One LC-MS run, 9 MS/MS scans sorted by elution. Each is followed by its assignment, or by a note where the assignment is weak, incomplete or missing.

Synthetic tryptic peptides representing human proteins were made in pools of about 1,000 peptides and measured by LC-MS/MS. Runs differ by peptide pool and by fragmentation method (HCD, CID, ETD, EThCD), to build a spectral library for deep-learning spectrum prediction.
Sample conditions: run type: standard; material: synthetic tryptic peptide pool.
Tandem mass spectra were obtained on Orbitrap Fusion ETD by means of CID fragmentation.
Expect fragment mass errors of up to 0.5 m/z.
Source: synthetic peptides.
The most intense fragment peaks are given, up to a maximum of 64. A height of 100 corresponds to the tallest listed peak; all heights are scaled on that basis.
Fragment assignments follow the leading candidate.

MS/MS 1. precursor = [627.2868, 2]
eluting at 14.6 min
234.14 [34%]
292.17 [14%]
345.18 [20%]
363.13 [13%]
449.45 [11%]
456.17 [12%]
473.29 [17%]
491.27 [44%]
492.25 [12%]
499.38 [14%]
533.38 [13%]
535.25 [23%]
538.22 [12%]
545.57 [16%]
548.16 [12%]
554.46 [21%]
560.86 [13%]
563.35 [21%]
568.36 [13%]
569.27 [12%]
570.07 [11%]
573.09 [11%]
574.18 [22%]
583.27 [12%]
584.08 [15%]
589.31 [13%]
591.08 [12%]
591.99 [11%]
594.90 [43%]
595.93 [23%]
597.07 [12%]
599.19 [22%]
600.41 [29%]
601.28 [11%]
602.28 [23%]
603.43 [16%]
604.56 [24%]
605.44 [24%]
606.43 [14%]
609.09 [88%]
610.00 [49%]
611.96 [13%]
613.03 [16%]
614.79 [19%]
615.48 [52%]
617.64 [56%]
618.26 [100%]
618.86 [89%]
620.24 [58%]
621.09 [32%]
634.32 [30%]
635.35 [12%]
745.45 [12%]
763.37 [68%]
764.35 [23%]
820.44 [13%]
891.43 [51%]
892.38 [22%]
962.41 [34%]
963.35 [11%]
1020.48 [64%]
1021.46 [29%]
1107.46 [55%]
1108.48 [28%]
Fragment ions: 234.14 [y2+]; 292.17 [b2+]; 345.18 [y3-H2O+]; 363.13 [y3+]; 491.27 [y5+]; 492.25 [y5+ 13C]; 535.25 [b4+]; 602.28 [y6-H2O+]; 618.26 [p-H2O++]; 620.24 [y6+]; 621.09 [y6+ 13C]; 634.32 [b5+]; 635.35 [b5+ 13C]; 745.45 [b6-H2O+]; 763.37 [b6+]; 764.35 [b6+ 13C]; 820.44 [b7+]; 891.43 [b8+]; 892.38 [b8+ 13C]; 962.41 [y9+]; 963.35 [y9+ 13C]; 1020.48 [b9+]; 1021.46 [b9+ 13C]; 1107.46 [b10+]; 1108.48 [b10+ 13C]
Hits:
* YKQDVEGAESQ	firm

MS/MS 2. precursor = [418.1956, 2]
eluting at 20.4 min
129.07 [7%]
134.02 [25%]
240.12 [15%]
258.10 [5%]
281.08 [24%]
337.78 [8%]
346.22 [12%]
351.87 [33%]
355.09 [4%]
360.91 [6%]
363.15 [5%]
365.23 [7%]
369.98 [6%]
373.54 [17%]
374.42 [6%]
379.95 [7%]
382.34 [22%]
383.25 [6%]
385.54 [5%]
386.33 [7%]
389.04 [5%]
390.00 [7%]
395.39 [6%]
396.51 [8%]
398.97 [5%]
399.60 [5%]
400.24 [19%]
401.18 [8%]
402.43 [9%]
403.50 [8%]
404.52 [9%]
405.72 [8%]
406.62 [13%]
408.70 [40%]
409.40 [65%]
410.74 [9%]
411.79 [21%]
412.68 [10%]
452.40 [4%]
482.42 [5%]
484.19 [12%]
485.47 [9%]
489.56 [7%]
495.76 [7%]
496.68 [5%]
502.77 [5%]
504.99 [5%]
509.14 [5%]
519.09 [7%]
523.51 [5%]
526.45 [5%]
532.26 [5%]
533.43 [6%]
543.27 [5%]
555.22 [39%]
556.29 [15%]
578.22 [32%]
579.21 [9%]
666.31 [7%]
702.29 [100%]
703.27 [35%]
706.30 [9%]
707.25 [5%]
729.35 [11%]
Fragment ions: 134.02 [y1+]; 240.12 [b2-H2O+]; 258.10 [b2+]; 281.08 [y2+]; 351.87 [b6++]; 355.09 [b3+]; 409.40 [p-H2O++]; 484.19 [b4+]; 555.22 [b5+]; 556.29 [b5+ 13C]; 578.22 [y5+]; 579.21 [y5+ 13C]; 702.29 [b6+]; 703.27 [b6+ 13C]
Hits:
* KEPEAFD	good

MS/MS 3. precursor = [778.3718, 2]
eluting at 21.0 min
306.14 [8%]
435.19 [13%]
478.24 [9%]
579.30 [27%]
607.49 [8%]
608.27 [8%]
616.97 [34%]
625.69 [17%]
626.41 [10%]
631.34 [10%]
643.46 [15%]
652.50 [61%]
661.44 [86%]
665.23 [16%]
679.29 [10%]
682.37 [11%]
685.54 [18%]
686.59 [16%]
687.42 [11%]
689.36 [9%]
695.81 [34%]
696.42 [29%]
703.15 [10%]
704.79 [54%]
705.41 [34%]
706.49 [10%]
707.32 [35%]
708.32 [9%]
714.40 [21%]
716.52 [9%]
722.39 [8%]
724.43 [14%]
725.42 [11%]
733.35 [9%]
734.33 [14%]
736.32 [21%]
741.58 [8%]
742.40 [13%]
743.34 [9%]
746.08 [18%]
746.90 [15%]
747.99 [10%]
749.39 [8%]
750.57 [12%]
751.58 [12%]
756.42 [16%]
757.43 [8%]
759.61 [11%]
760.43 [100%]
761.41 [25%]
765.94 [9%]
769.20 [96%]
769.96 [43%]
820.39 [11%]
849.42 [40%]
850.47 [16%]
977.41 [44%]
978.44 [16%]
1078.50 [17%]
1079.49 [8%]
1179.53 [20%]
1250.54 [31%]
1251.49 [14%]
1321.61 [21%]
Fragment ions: 306.14 [y3+]; 478.24 [y5+]; 579.30 [y6+]; 661.44 [b14++]; 665.23 [b7+]; 704.79 [b15++]; 707.32 [y7+]; 708.32 [y7+ 13C]; 736.32 [b8+]; 769.20 [p-H2O++]; 820.39 [y8+]; 849.42 [b9+]; 850.47 [b9+ 13C]; 977.41 [b10+]; 978.44 [b10+ 13C]; 1078.50 [b11+]; 1079.49 [b11+ 13C]; 1179.53 [b12+]; 1250.54 [b13+]; 1251.49 [b13+ 13C]; 1321.61 [b14+]
Hits:
* HSPAGSQALQTTAASE	firm

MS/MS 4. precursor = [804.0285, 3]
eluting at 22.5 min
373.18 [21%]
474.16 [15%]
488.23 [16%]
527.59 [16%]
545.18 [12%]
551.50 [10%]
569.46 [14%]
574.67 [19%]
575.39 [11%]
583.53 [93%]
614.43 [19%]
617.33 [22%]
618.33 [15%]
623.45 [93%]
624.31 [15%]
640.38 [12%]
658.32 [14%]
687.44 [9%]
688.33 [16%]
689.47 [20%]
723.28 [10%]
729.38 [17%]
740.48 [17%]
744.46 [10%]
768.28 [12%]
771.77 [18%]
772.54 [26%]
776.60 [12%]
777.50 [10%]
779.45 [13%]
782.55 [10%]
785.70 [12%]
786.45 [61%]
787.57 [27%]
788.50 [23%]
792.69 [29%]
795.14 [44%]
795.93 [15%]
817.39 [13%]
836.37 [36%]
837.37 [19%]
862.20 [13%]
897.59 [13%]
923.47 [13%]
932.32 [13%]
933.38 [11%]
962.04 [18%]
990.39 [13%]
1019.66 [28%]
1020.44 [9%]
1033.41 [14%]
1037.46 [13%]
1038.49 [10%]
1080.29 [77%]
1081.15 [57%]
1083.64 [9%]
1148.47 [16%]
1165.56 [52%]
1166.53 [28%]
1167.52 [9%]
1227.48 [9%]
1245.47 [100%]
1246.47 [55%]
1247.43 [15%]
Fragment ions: 583.53 [b10++]; 623.45 [y11++]; 640.38 [b5+]; 744.46 [y13++ or b13-H2O++]; 795.14 [b14-H2O++]; 836.37 [b7+]; 923.47 [b8+]; 1037.46 [b9+]; 1038.49 [b9+ 13C]; 1083.64 [b19++ or y19-H2O++]; 1165.56 [b10+]; 1166.53 [b10+ 13C]; 1245.47 [y11+]; 1246.47 [y11+ 13C]
Hits:
* ILEHM[Oxidation]PVSNQKPDTDEAEDPE	good

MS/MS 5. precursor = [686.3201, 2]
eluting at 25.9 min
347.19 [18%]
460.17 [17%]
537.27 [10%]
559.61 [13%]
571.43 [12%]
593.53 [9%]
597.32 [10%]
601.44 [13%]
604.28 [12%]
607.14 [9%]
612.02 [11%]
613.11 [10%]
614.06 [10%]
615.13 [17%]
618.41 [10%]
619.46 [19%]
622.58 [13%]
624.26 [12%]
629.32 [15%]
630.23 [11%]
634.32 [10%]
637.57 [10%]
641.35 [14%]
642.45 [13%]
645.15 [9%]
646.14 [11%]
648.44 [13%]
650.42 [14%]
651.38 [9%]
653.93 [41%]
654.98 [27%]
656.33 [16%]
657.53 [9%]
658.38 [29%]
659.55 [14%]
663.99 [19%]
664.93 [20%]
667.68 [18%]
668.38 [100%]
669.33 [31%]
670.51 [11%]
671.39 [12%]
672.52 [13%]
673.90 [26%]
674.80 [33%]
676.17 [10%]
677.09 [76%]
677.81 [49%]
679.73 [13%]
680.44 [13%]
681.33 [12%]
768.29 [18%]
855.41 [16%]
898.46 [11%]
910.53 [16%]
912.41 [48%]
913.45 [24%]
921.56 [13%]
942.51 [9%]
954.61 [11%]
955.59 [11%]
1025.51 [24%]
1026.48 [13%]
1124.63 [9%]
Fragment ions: 347.19 [b3+]; 460.17 [b4+]; 537.27 [y4+]; 604.28 [b6+]; 624.26 [y5+]; 677.09 [p-H2O++]; 681.33 [y6+]; 768.29 [y7+]; 855.41 [y8+]; 912.41 [y9+]; 913.45 [y9+ 13C]; 1025.51 [y10+]; 1026.48 [y10+ 13C]; 1124.63 [y11+]
Hits:
* SC[Carbamidomethyl]VIGSSGSFSQR	firm

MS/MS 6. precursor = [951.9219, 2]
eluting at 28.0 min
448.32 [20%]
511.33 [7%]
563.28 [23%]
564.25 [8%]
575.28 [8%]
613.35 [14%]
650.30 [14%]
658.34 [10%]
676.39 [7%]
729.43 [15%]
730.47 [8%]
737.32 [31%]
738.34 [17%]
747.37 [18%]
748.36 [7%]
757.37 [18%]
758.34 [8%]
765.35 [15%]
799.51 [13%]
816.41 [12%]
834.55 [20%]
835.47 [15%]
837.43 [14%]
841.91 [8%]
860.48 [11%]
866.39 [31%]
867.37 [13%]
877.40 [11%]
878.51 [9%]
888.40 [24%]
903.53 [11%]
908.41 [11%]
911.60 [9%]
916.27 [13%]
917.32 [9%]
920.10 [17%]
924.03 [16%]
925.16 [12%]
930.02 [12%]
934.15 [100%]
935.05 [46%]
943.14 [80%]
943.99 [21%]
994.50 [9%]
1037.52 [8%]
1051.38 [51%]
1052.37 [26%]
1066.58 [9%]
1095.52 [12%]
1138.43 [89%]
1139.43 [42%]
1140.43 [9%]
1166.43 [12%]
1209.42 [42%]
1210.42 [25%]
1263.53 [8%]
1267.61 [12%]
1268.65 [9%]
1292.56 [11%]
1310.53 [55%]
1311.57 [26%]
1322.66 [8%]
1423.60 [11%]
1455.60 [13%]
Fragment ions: 448.32 [y4+]; 563.28 [y5+]; 564.25 [y5+ 13C]; 575.28 [b6-H2O+]; 650.30 [y6+]; 676.39 [b7-H2O+]; 737.32 [y7+]; 738.34 [y7+ 13C]; 747.37 [b8-H2O+]; 765.35 [b8+]; 799.51 [y16++]; 866.39 [y8+]; 867.37 [y8+ 13C]; 943.14 [p-H2O++]; 994.50 [y9+]; 1037.52 [b11+]; 1051.38 [y10+]; 1052.37 [y10+ 13C]; 1138.43 [y11+]; 1139.43 [y11+ 13C]; 1166.43 [b12+]; 1209.42 [y12+]; 1210.42 [y12+ 13C]; 1292.56 [y13-H2O+]; 1310.53 [y13+]; 1311.57 [y13+ 13C]; 1322.66 [b14-H2O+]; 1423.60 [y14+]; 1455.60 [b15+]
Hits:
* FSASSLTASGQESSN[Deamidated]GTDR	firm

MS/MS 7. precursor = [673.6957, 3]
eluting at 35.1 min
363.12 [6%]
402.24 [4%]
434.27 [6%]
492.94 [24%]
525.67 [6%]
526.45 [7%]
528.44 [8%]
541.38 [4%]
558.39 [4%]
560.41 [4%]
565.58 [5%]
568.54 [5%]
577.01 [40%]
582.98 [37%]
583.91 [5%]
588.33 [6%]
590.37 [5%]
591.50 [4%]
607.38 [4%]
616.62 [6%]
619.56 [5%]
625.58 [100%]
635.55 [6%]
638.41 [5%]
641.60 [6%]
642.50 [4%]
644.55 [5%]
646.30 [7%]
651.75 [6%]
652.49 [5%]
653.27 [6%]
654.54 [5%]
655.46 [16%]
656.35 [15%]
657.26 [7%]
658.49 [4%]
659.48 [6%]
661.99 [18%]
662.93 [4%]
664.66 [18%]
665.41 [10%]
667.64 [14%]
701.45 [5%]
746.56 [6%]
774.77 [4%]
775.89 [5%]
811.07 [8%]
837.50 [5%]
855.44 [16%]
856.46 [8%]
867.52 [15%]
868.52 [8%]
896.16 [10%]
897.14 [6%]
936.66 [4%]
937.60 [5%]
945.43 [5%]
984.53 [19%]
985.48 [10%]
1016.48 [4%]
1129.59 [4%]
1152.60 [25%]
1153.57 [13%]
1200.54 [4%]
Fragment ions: 363.12 [b3+]; 402.24 [b4-H2O+]; 528.44 [y6+]; 541.38 [b11++]; 577.01 [b12++]; 582.98 [y12++]; 590.37 [b6+]; 625.58 [b13++]; 746.56 [b15++]; 837.50 [b9-H2O+]; 855.44 [b9+]; 856.46 [b9+ 13C]; 867.52 [y9+]; 868.52 [y9+ 13C]; 1152.60 [b12+]; 1153.57 [b12+ 13C]
Hits:
* HPQGLGPPAPEAPELGGPGLK	firm

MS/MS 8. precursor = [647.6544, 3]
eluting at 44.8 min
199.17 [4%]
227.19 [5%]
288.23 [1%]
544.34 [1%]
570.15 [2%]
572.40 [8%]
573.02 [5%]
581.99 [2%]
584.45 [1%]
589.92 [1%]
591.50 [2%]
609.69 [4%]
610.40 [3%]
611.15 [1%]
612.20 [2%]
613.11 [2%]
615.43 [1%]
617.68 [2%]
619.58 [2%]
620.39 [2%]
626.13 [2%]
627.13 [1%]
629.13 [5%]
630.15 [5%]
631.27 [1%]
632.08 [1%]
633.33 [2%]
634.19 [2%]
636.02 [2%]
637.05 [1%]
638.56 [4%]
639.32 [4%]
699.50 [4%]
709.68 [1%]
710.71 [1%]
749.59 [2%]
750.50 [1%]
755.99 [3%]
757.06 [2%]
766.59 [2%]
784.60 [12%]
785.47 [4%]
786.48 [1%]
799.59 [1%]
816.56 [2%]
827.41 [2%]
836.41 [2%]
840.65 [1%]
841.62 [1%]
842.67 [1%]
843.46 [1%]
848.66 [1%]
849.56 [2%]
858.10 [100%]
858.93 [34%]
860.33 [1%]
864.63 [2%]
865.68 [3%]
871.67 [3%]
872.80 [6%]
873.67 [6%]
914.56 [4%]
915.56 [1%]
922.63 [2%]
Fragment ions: 199.17 [a2+]; 227.19 [b2+]; 699.50 [y12++]; 784.60 [y14++]; 858.10 [y15++]; 914.56 [y16++]
Hits:
* IIFGLNDGYYGAPFEHK	good

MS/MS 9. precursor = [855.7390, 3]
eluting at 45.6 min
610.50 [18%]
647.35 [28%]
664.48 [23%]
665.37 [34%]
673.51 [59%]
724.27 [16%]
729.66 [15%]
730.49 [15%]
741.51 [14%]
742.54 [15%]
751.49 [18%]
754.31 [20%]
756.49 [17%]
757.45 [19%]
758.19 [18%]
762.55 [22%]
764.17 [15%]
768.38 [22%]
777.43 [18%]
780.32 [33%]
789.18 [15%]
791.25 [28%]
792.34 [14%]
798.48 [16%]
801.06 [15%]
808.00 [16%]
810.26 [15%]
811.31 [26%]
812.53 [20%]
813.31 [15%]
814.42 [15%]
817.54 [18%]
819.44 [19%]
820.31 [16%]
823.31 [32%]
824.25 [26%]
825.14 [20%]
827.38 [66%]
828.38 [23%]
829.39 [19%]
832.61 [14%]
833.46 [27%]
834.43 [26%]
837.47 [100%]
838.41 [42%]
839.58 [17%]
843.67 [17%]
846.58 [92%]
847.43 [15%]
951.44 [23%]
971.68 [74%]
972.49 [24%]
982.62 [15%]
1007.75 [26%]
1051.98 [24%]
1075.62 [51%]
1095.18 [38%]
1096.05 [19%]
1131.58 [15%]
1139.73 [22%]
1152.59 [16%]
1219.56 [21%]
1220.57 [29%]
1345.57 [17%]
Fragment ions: 610.50 [b10++]; 664.48 [y5+]; 777.43 [y6+]; 951.44 [b16++]; 1051.98 [y17++]; 1219.56 [b10+]
Hits:
* DFLSC[Carbamidomethyl]RPTEIPEN[Deamidated]DILLC[Carbamidomethyl]ESR	tentative
* DFLSC[Carbamidomethyl]R[Deamidated]PTEIPENDILLC[Carbamidomethyl]ESR	speculative